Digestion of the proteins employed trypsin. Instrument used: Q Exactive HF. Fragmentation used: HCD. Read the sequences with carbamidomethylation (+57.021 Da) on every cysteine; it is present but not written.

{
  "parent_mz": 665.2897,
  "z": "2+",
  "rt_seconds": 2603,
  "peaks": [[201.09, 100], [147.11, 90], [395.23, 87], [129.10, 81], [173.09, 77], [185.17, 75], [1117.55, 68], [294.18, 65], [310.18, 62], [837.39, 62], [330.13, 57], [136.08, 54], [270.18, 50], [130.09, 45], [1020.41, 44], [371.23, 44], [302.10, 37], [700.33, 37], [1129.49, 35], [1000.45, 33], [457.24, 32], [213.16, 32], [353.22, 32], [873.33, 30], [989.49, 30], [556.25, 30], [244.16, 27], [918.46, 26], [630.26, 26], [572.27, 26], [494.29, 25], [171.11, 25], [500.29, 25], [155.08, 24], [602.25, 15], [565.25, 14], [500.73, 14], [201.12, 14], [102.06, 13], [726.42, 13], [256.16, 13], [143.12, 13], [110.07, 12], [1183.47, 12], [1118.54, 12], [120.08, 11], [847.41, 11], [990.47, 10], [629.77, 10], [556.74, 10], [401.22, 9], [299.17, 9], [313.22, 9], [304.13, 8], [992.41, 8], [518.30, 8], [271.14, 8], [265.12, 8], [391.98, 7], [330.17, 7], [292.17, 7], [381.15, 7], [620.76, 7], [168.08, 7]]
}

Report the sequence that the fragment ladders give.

Precursor m/z 665.2897 at 2+ works out to 1328.565 Da neutral mass.

Reading the y ions from the C-terminus, with water plus a proton (19.018) as the start:
y1 147.11: +128.09 = K
y2 310.18: +163.07 = Y
y3 457.24: +147.06 = F
y4 572.27: +115.03 = D
y5 700.33: +128.06 = Q
y6 837.39: +137.06 = H
y7 1000.45: +163.06 = Y
y8 1129.49: +129.04 = E
Final y -> MH+: 200.08 = a gap, perhaps A + E

Start at 1.007 (a proton) and follow the b series from the N-terminus:
b2 201.09: +200.08 = a gap, perhaps A + E
b3 330.13: +129.04 = E
b5 630.26: +300.13 = a gap, perhaps H + Y, or N + W
b7 873.33: +243.07 = a gap, perhaps D + Q, or E + N
b8 1020.41: +147.08 = F
b9 1183.47: +163.06 = Y
MH+ - H2O - last b ion: 128.09 = K

These singly charged ions give only part of the sequence: <200.08>EYHQDFYK.

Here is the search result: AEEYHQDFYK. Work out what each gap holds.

200.08 Da is AE, whose residues add up to 200.080.
Total: 1328.567 Da calculated, 1328.565 Da from the precursor.

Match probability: 99%
Assigned peaks: 102.06 immonium E; 110.07 immonium H; 120.08 immonium F; 129.10 y(1)-H2O; 130.09 y(1)-NH3; 136.08 immonium Y; 147.11 y(1); 173.09 a(2); 201.09 b(2); 292.17 y(2)-H2O; 310.18 y(2); 330.13 b(3); 381.15 internal-HQD; 457.24 y(3); 500.73 y(7)²⁺; 556.25 y(8)-H2O²⁺; 556.74 y(8)-NH3²⁺; 565.25 y(8)²⁺; 572.27 y(4); 629.77 y(9)²⁺; 630.26 b(5); 700.33 y(5); 837.39 y(6); 873.33 b(7); 992.41 a(8); 1000.45 y(7); 1020.41 b(8); 1129.49 y(8); 1183.47 b(9)